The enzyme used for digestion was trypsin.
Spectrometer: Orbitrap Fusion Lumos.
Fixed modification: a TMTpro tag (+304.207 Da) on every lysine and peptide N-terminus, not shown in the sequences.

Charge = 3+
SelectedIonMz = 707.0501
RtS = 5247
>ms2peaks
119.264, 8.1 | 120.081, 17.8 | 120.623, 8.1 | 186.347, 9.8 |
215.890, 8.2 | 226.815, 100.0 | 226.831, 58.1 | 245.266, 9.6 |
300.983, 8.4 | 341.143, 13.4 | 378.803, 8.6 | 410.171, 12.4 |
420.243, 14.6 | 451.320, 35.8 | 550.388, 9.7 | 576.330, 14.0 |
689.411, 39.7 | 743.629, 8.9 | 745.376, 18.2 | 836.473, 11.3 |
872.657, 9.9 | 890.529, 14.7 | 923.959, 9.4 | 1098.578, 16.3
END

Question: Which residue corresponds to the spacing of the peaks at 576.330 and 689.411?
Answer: Spacing 113.081 -> leucine or isoleucine (L/I), residue mass 113.084.

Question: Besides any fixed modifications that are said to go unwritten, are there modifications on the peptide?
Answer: Yes. To be listed: deamidation on N1.

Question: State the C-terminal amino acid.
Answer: K, that is, lysine.

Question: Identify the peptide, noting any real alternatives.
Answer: N(+0.98)GVLFFDMPDQVK
Probability correct: 0.99

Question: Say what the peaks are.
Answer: F immonium 120.08; int. PDQ 341.14; int. FFD 410.17; b1 420.24; y1 451.32; y2 550.39; b3 576.33; b4 689.41; b5 836.47; y5 890.53; b7 1098.58

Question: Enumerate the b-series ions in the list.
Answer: b1, b3, b4, b5 and b7.

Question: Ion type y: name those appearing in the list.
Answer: y1, y2 and y5.

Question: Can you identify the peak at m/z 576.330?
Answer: m/z 576.330 is assigned as b3, that is, the first 3 residues (NGV), charge 1+.